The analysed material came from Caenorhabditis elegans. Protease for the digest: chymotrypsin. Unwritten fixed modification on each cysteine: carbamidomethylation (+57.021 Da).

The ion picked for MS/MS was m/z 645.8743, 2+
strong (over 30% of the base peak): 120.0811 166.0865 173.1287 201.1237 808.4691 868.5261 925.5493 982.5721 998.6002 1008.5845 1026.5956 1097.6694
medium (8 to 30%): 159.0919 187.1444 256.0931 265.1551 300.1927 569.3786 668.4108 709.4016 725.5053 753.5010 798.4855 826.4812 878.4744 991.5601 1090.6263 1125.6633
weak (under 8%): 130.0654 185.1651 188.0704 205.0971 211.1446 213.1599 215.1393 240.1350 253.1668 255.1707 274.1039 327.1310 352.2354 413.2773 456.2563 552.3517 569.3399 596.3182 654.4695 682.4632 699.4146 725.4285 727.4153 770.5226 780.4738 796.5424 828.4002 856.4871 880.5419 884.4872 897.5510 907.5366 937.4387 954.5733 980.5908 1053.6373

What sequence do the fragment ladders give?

Since the precursor at m/z 645.8743 has charge 2+, its neutral mass is 1289.734 Da.

Beginning at water plus a proton (19.018), read the y ions from the C-terminus:
y1 166.0865: +147.0687 = F
y2 265.1551: +99.0686 = V
y ion 878.4744: +613.3193 = residues left unassigned
y ion 991.5601: +113.0857 = L/I
y ion 1090.6263: +99.0662 = V
MH+ - last y ion: 200.12 = a gap (could be L/I + S, or T + V, in either order)

b ions read from the N-terminal end; the starting point is a proton (1.007):
b2 201.1237: +200.1164 = a gap (could be L/I + S, or T + V, in either order)
b3 300.1927: +99.0690 = V
b4 413.2773: +113.0846 = L/I
b5 569.3786: +156.1013 = R
b6 682.4632: +113.0846 = L/I
b7 753.5010: +71.0378 = A
b8 868.5261: +115.0251 = D
b9 925.5493: +57.0232 = G
b10 1026.5956: +101.0463 = T
b11 1125.6633: +99.0677 = V
Remaining mass between the last b ion and MH+ - H2O: 147.07 = F

So far the sequence reads (200.1164 Da)VLRLADGTVF, with masses in place of the unread parts. Any L could be I.

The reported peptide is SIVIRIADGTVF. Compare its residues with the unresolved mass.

200.1164 Da is SI, whose residues add up to 200.116.
Total: 1289.734 Da calculated, 1289.734 Da from the precursor.

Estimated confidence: confident, 99%
Fragment matches: b_10-H2O at 1008.5845; a_2 at 173.1287; b_10 at 1026.5956; b_8 at 868.5261; y_1 at 166.0865; b_2 at 201.1237; a_10 at 998.6002; immonium F at 120.0811; a_11 at 1097.6694; b_9 at 925.5493; y_10 at 1090.6263; y_2 at 265.1551; b_5 at 569.3786; b_3 at 300.1927; b_7 at 753.5010; b_11 at 1125.6633; y_9 at 991.5601; int DGT-H2O at 256.0931; a_7 at 725.5053; y_8 at 878.4744; b_6 at 682.4632; int DGT at 274.1039; a_9 at 897.5510; int IV-CO at 185.1651; b_9-H2O at 907.5366; a_6 at 654.4695; int IV at 213.1599; b_5-NH3 at 552.3517; int RIAD at 456.2563; b_4 at 413.2773